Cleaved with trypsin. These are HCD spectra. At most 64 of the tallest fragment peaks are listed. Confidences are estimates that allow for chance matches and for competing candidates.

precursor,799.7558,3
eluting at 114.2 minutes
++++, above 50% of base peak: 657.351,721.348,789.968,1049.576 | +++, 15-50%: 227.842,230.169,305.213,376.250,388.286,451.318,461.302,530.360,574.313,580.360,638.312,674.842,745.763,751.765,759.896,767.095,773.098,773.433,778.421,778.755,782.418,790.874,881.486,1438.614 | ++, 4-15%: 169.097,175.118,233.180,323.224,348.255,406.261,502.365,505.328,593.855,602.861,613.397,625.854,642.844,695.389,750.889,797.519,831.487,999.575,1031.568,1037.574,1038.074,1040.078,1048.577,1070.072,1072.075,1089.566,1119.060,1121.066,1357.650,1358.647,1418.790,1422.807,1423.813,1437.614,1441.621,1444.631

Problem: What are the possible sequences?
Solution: [+304.2071]-AM[+15.9949]DT[+79.9663]PK[+304.2071]PAVSDEK[+304.2071]
Certainty: very strong

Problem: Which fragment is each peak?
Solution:
1049.58	y7
789.97	y9++
721.35	b4-H3PO4
778.76	prec-CH4SO+++ 13C
305.21	whole tag
767.10	prec-H3PO4+++
782.42	y4
580.36	y2
574.31	b3-CH4SO
376.25	b1
778.42	prec-CH4SO+++
451.32	y1
638.31	b3
674.84	b6++
881.49	y5
831.49	y10-H3PO4++
1418.79	b8-H3PO4
348.26	a1
1031.57	y7-H2O
695.39	y3
625.85	b6-H3PO4++
797.52	internal-PK[+304.2071]PAV